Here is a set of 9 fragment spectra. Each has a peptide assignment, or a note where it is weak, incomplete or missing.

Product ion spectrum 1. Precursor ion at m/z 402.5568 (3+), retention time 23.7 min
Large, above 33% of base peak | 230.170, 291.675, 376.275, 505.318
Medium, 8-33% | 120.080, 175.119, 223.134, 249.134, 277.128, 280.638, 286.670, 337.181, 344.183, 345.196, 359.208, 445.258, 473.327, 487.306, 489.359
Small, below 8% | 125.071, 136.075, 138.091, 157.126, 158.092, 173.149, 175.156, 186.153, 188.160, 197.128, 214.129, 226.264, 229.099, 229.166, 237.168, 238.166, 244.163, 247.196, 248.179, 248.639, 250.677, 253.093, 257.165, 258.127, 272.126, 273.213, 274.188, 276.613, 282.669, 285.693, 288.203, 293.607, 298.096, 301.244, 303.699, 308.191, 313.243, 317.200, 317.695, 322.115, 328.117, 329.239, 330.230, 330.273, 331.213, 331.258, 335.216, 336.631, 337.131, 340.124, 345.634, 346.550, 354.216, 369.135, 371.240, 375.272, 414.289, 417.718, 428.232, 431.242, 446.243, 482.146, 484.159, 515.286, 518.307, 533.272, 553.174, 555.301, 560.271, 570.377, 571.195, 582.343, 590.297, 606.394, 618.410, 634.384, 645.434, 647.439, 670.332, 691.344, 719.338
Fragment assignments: y1 175.119 | y2 274.188 | y3 371.240 | y4 518.307 | b3^2 286.670 | b4^2 344.183 | b5^2 417.718 | y1-NH3 158.092 | y3-NH3 354.216 | b3-NH3 555.301 | b4-NH3 670.332 | immonium F 120.080 | whole tag 230.170
Match: [TMT6plex]-RADDFPVR at M+1 (prob. 45%); alternatively none of these (prob. 55%)
Neutral mass: 1204.649 Da (M+1 peak)

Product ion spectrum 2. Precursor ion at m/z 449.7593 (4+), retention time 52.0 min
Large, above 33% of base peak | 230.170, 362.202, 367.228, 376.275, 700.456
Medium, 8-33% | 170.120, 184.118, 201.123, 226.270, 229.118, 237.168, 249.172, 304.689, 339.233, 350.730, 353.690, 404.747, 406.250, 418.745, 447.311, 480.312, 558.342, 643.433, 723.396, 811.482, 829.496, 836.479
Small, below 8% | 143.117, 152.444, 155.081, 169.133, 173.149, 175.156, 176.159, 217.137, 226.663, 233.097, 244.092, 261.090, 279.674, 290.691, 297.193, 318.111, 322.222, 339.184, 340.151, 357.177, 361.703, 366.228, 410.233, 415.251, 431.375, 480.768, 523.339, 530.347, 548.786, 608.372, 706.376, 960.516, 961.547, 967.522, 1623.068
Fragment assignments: y1 376.275 | y2 447.311 | y3 530.347 | y4 643.433 | y4^2 322.222 | y5 700.456 | y5^2 350.730 | y6 829.496 | y6^2 415.251 | y7^2 480.768 | b1 367.228 | b1^2 184.118 | b2 480.312 | b3 608.372 | b3^2 304.689 | b4 723.396 | b4^2 362.202 | b5 836.479 | b5^2 418.745 | b6 967.522 | b7^2 548.786 | y6-H2O 811.482 | y6-H2O^2 406.250 | b4-NH3 706.376 | b4-NH3^2 353.690 | b5-NH3^2 410.233 | a1 339.233 | internal T[Dehydrated]A 155.081 | internal DL-CO 201.123 | internal DL 229.118 | internal ME-CO 233.097 | internal QD 244.092 | internal ME 261.090 | internal MEG 318.111 | internal LQD 357.177 | whole tag 230.170
Match: [TMT6plex]-HLQDLMEGLT[Dehydrated]AK[TMT6plex] (prob. 90%)
Elemental formula: C74[13C]8H136N18[15N]2O22S
Theoretical neutral mass: 1795.0068 Da
Cleavages seen: 11 of 11
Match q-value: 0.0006
Neutral mass: 1795.008 Da

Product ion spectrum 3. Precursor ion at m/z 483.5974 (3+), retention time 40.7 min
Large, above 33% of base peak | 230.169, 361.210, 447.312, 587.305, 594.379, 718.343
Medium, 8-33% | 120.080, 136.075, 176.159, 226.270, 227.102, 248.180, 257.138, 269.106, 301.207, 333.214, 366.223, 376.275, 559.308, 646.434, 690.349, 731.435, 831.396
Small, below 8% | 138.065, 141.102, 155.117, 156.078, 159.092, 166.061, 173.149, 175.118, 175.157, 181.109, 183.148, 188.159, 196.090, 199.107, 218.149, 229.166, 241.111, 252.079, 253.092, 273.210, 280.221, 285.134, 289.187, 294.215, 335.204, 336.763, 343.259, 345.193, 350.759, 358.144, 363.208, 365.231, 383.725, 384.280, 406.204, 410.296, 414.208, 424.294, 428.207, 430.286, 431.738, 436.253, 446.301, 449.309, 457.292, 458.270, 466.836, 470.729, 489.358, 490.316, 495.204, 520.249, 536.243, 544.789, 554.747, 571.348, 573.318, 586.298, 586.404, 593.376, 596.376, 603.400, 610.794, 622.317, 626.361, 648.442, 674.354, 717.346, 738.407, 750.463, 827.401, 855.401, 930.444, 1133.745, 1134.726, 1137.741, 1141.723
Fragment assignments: y2 447.312 | y3 594.379 | y4 731.435 | y4^2 366.223 | y5^2 431.738 | y7^2 544.789 | b1 361.210 | b3 587.305 | b4 718.343 | b5 855.401 | b5^2 428.207 | y2-NH3 430.286 | a1 333.214 | a3 559.308 | a4 690.349 | internal PE-CO 199.107 | internal PE 227.102 | internal MH-CO 241.111 | internal HF-CO 257.138 | internal MH 269.106 | internal HF 285.134 | internal PEM 358.144 | immonium F 120.080 | whole tag 230.169
Match: [TMT6plex]-MPEMHFK[TMT6plex]A (prob. 99%)
Elemental formula: C60[13C]8H107N13[15N]2O15S2
Theoretical neutral mass: 1447.7722 Da
Cleavages seen: 5 of 7
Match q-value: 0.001
Neutral mass: 1447.770 Da

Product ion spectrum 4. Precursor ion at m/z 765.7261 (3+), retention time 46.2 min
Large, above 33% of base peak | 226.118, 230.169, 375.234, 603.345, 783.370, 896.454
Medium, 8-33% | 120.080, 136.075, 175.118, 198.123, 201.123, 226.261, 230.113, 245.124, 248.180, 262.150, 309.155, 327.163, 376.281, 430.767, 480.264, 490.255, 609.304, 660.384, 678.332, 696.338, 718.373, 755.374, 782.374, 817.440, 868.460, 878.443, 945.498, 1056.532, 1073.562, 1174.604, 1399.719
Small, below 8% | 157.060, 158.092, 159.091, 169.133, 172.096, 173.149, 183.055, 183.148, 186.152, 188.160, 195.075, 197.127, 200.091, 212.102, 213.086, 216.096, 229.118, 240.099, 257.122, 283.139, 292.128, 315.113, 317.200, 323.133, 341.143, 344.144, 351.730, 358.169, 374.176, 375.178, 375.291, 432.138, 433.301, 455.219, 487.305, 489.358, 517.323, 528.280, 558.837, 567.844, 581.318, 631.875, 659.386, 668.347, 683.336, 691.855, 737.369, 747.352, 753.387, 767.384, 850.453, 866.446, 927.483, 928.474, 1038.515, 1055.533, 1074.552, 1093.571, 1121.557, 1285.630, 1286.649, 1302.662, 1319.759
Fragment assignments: y1 175.118 | y2 262.150 | y3 375.234 | y5 603.345 | y6 718.373 | y7 817.440 | y8 945.498 | y9 1073.562 | y10 1174.604 | y11 1302.662 | y12 1399.719 | b1 317.200 | b2 480.264 | b3 609.304 | b4 696.338 | b5 783.370 | b6 896.454 | b8 1121.557 | y1-NH3 158.092 | y2-NH3 245.124 | y8-H2O 927.483 | y8-NH3 928.474 | y9-NH3 1056.532 | y9-H2O^2 528.280 | y11-NH3 1285.630 | b4-H2O 678.332 | b6-H2O 878.443 | a4 668.347 | a5 755.374 | a6 868.460 | a8 1093.571 | internal PQ-CO 198.123 | internal SL 201.123 | internal QT-H2O 212.102 | internal PQ 226.118 | internal DL 229.118 | internal QT 230.113 | internal QQ 257.122 | internal PQT-H2O 309.155 | internal PQT 327.163 | internal DLD 344.144 | internal QTQ 358.169 | immonium Y 136.075 | whole tag 230.169
Match: [TMT6plex]-SYESSLPQTQQVDLDLSR (prob. 99%)
Elemental formula: C95[13C]4H160N25[15N]O36
Theoretical neutral mass: 2294.1593 Da
Cleavages seen: 16 of 17
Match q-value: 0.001
Neutral mass: 2294.156 Da

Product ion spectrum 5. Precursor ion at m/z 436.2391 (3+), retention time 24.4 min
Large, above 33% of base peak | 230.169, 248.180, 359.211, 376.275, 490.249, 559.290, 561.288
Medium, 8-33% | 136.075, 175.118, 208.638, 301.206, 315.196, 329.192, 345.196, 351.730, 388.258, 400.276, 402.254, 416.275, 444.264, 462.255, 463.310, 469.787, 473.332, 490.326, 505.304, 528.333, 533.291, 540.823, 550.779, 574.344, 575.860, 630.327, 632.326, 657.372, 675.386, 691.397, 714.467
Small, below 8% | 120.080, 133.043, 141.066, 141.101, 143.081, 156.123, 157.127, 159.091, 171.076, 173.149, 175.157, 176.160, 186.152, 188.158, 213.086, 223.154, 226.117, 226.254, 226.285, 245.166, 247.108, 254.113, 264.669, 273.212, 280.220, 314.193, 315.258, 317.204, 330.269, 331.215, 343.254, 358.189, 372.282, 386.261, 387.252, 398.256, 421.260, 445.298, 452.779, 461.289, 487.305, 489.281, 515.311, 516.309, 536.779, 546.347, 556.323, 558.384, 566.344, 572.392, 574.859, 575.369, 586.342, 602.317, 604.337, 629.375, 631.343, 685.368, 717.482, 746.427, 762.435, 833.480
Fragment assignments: y1 376.275 | y2 463.310 | y3 546.347 | y4 675.386 | y5 746.427 | b1 359.211 | b2 490.249 | b3 561.288 | b4 632.326 | y2-H2O 445.298 | y2-H2O^2 223.154 | y3-H2O 528.333 | y3-H2O^2 264.669 | y4-H2O 657.372 | y4-H2O^2 329.192 | a1 331.215 | a2 462.255 | a3 533.291 | whole tag 230.169
Match: [TMT6plex]-EMAAET[Dehydrated]SK[TMT6plex] (prob. 80%); alternatively [TMT6plex]-EMAAETS[Dehydrated]K[TMT6plex] (prob. 5%)
Neutral mass: 1305.695 Da

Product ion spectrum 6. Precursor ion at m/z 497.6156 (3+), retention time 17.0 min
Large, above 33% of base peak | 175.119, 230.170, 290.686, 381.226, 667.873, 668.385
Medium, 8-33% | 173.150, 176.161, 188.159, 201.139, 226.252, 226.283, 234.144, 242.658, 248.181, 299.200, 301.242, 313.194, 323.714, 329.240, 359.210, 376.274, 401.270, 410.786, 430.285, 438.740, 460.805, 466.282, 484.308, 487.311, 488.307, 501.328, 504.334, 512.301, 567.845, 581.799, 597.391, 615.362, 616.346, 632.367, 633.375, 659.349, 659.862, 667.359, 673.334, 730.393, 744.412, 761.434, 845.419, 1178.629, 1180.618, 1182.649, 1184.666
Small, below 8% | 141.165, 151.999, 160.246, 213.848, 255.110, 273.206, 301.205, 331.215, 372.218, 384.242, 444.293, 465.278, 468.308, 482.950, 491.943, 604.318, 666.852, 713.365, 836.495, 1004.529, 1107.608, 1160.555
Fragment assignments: y1 175.119 | y3^2 323.714 | y4^2 381.226 | y5^2 438.740 | y8^2 581.799 | b1 329.240 | b2 430.285 | b3 501.328 | b4 615.362 | b5 730.393 | b6 845.419 | y4-NH3 744.412 | y4-H2O^2 372.218 | b5-NH3 713.365 | b7-H2O 1184.666 | a1 301.242 | precursor-NH3^3 491.943 | whole tag 230.170
Match: [TMT6plex]-VTANN[Deamidated]DK[TMT6plex]NR (prob. 99%)
Elemental formula: C56[13C]8H109N17[15N]2O21
Theoretical neutral mass: 1489.8255 Da
Cleavages seen: 7 of 8
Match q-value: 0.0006
Neutral mass: 1489.825 Da

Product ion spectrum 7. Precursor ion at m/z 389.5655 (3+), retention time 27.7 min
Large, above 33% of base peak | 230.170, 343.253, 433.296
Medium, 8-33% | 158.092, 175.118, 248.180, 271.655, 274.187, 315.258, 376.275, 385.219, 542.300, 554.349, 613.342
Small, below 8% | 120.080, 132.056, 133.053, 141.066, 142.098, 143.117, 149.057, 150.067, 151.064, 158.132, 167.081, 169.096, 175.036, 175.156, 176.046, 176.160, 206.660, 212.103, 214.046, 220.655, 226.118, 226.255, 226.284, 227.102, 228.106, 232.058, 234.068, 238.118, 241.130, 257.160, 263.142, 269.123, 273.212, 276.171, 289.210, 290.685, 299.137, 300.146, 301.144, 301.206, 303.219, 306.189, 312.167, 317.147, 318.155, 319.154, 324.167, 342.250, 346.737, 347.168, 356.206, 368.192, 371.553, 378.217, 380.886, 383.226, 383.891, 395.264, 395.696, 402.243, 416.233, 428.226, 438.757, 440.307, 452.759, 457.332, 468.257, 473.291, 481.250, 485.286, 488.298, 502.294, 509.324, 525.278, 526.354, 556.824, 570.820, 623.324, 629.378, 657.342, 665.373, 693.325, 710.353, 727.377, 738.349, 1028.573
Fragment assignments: y1 175.118 | y2 274.187 | y3 402.243 | y4 485.286 | y5 542.300 | y5^2 271.655 | y6 613.342 | y7 727.377 | b1 343.253 | b2 440.307 | b3 554.349 | y1-NH3 158.092 | y2-NH3 257.160 | y3-NH3 385.219 | y4-NH3 468.257 | y5-NH3 525.278 | y5-NH3^2 263.142 | y7-NH3 710.353 | b5-NH3 665.373 | a1 315.258 | a3 526.354 | precursor-NH3^3 383.891 | internal GT[Dehydrated] 141.066 | internal PN 212.103 | internal GT[Dehydrated]Q 269.123 | internal GT[Dehydrated]QV 368.192 | whole tag 230.170
Match: [TMT6plex]-LPNAGT[Dehydrated]QVR (prob. 90%)
Elemental formula: C48[13C]4H88N15[15N]O14
Theoretical neutral mass: 1165.6770 Da
Cleavages seen: 8 of 8
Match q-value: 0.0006
Neutral mass: 1165.675 Da

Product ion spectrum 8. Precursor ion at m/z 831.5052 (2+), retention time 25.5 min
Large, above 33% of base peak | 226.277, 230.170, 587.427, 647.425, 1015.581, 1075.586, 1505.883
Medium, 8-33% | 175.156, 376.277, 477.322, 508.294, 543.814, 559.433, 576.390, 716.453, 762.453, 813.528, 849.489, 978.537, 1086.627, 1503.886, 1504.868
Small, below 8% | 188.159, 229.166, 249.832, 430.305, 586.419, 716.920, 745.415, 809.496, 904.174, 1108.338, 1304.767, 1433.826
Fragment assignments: y1 376.277 | y2 477.322 | y3 576.390 | y4 647.425 | y5 762.453 | y6 849.489 | y7 978.537 | y8 1075.586 | b1 587.427 | b3 813.528 | b5 1015.581 | b5^2 508.294 | b6 1086.627 | b6^2 543.814 | y5-NH3 745.415 | a1 559.433 | whole tag 230.170
Match: [TMT6plex]-K[TMT6plex]PESN[Deamidated]AVTK[TMT6plex] (prob. 99%)
Elemental formula: C65[13C]12H131N14[15N]3O22
Theoretical neutral mass: 1660.9968 Da
Cleavages seen: 8 of 8
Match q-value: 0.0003
Neutral mass: 1660.996 Da

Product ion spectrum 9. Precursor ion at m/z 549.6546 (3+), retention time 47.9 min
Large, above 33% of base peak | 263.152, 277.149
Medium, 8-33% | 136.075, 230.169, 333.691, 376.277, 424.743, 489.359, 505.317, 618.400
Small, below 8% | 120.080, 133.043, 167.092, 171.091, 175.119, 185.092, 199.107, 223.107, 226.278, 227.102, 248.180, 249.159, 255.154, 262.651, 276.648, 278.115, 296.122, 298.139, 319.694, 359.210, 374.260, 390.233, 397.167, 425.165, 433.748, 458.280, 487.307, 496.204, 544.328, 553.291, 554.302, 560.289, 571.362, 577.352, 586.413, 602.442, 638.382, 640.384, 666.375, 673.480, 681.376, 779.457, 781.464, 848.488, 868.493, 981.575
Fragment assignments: y1 376.277 | y2 505.317 | y3 618.400 | y4 781.464 | y5 868.493 | y6 981.575 | b1 359.210 | b2 553.291 | b2^2 277.149 | b3 666.375 | b3^2 333.691 | b4 779.457 | b4^2 390.233 | b5^2 433.748 | y2-H2O 487.307 | b5-H2O 848.488 | b5-H2O^2 424.743 | a3 638.382 | immonium Y 136.075 | whole tag 230.169
Match: [TMT6plex]-EH[Carbamidomethyl]LLSYLEK[TMT6plex] (prob. 75%); alternatively none of these (prob. 25%)
Neutral mass: 1645.942 Da

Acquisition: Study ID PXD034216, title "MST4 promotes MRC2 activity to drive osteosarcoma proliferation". The sample was sourced from Homo sapiens. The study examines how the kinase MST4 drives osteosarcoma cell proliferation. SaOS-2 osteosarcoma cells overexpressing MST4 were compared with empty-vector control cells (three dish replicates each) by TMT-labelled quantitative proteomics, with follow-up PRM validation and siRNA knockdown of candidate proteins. Sample details: strain: SaOS-2; material: osteosarcoma cells; tmt mix: MST4 overexpression and empty vector control, three replicates each. Digestion was done with trypsin. Spectra were recorded on Orbitrap Fusion using HCD fragmentation.